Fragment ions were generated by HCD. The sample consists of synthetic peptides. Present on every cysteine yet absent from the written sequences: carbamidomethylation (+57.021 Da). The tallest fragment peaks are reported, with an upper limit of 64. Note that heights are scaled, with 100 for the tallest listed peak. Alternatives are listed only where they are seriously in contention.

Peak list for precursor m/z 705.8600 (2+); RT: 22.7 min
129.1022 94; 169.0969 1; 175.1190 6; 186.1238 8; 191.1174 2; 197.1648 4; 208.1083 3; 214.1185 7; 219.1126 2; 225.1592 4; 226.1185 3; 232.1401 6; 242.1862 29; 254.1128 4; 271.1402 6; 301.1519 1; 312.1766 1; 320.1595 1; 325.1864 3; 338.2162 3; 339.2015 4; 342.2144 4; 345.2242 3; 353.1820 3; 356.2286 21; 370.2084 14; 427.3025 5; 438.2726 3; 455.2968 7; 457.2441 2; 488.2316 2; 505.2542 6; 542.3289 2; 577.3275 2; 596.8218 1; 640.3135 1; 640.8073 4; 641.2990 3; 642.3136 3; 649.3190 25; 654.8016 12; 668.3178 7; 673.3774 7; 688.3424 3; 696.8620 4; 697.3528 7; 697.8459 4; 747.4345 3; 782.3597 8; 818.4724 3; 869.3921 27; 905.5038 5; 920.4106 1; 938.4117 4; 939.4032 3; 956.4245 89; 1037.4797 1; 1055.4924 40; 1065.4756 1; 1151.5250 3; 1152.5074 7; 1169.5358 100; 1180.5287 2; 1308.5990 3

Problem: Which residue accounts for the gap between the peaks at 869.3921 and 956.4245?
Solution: With a residue mass of 87.0320, serine (S) matches the gap of 87.0324.

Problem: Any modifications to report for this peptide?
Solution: The answer is no.

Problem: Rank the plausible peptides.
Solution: LKNVSSNYCLGR
Confidence: firm, 99%

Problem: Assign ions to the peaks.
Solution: y10 = 1169.54 | y8 = 956.42 | y9 = 1055.49 | b2 = 242.19 | y7 = 869.39 | y11^2 = 649.32 | b3 = 356.23 | y6 = 782.36 | NV-CO internal = 186.12 | precursor-NH3^2 = 697.35 | y10-NH3 = 1152.51 | b4 = 455.30 | y5 = 668.32 | NV internal = 214.12 | y4 = 505.25 | y1 = 175.12 | y2 = 232.14 | a4 = 427.30 | y11-NH3^2 = 640.81 | b2-NH3 = 225.16 | b3-NH3 = 339.20 | KNV internal = 342.21 | precursor-H2O^2 = 696.86 | y8-H2O = 938.41 | y8-NH3 = 939.40 | y3 = 345.22 | b3-H2O = 338.22 | y10-H2O = 1151.53 | b4-NH3 = 438.27 | y4-NH3 = 488.23 | b5 = 542.33 | y11-H2O^2 = 640.31 | y9-H2O = 1037.48 | NVS internal = 301.15

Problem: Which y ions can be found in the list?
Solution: y1, y2, y3, y4, y5, y6, y7, y8, y9, y10 and y11.

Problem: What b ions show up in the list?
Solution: b2, b3, b4 and b5.

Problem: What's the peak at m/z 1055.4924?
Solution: The peak at m/z 1055.4924 belongs to y9, i.e. the last 9 residues (VSSNYCLGR), charge 1+.